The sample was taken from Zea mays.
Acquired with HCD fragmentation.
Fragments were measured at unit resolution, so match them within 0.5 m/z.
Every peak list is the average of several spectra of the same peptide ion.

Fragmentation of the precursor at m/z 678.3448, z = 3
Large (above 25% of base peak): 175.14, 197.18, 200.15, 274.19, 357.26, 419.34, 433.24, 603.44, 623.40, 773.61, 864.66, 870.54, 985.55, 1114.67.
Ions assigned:
* 175.14 = y1
* 274.19 = y2
* 603.44 = y5
* 773.61 = y7
* 864.66 = y15^2
* 870.54 = y8-NH3
* 1114.67 = y10
Match: APHYPESHNLNGLISEVR 90%
Theoretical neutral mass: 2032.0126 Da
Residues the ladder does not order: A1-H3, Y4-H8, N9-N11, G12-L13, I14-E16